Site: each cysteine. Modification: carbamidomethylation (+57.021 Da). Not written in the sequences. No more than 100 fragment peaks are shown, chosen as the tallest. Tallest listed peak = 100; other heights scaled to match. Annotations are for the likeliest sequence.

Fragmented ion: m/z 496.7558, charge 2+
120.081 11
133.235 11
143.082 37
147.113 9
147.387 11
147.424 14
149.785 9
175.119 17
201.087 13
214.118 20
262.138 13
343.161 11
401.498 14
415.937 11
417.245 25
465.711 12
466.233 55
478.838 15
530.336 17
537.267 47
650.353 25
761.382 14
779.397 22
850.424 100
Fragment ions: 120.081: imm(F); 143.082: b1; 147.113: y1; 201.087: AE internal; 214.118: b2; 262.138: y2; 343.161: b3; 466.233: y4; 537.267: y5; 650.353: y6; 761.382: y7-H2O; 779.397: y7; 850.424: y8
Peptide: [Carbamyl]-VAELAGFDK
P(correct): 80%
Observed mass: 991.497 Da

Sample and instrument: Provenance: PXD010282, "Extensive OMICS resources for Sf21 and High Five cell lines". The study's record names Spodoptera frugiperda and Trichoplusia ni. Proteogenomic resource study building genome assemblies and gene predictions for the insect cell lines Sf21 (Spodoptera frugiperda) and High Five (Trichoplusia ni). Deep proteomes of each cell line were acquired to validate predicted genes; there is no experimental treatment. Recorded for this sample: strain: High Five; material: cells; extract: tryptic peptides, high pH reversed-phase prefractionated; method: MaxQuant Andromeda peak list, HCD FTMS. Proteins were proteolysed with trypsin. Processing: isotope clusters collapsed and converted to charge 1; other peaks left as measured.